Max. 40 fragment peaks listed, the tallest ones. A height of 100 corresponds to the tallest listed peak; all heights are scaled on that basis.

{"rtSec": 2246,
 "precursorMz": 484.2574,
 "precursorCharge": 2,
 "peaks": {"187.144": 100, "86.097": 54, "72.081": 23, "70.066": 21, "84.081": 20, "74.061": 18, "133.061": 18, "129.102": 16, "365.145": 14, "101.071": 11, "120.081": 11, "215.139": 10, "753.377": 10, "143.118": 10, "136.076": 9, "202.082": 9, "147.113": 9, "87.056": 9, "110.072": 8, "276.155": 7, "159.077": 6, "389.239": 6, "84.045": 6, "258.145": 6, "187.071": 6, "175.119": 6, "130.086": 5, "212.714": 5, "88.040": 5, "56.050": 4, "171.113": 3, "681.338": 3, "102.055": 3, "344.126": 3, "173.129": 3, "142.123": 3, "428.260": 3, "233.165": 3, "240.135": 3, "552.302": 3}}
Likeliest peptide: TLSNYLEK [high, 99%]
PTMs: none
Elemental formula: C43H70N10O15
Measured neutral mass: 966.500 Da
Identified fragments:
y1 147.113
y2 276.155
y3 389.239
y4 552.302
y6 753.377
b2 215.139
y1-H2O 129.102
y1-NH3 130.086
y2-H2O 258.145
a1 74.061
a2 187.144
int(SN) 202.082
int(SNY) 365.145
imm E-H2O 84.045
imm K-NH3 84.081
imm L/I 86.097
imm N 87.056
imm E 102.055
imm Y 136.076

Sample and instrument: The sample was prepared from Fructobacillus tropaeoli. The sample: strain: CRL 2034; material: cell-free extract; medium: MRSf; time: 24 h growth; extract: size-exclusion chromatography selenium peak fraction, trypsin digest. The peptides result from digestion with trypsin. Tandem mass spectra were obtained on Q Exactive HF by means of HCD fragmentation.